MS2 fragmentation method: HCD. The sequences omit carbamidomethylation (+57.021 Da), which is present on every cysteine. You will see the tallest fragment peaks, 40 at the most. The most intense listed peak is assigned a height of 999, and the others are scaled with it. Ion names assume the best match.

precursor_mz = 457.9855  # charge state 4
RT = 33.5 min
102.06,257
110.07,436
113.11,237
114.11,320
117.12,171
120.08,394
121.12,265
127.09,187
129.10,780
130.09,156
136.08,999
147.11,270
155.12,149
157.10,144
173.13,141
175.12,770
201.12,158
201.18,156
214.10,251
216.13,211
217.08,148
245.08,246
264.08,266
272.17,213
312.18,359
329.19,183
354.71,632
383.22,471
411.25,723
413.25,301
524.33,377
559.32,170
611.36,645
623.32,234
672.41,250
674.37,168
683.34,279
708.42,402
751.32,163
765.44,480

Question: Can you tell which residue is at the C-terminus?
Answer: Arginine, written R.

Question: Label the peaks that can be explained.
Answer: 175.12 is y1 | 312.18 is y2 | 411.25 is y3 | 524.33 is y4 | 611.36 is y5 | 708.42 is y6 | 354.71 is y6++ | 765.44 is y7 | 383.22 is y7++ | 201.12 is b2 | 173.13 is a2 | 216.13 is internal SK | 217.08 is internal DE-CO | 245.08 is internal DE | 102.06 is immonium E | 110.07 is immonium H | 136.08 is immonium Y

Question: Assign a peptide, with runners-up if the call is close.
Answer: ISKQEYDEAGPSIVHR (secure, 99%)

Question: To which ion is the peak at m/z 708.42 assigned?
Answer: m/z 708.42 is assigned as y6, that is, the last 6 residues (PSIVHR), charge 1+.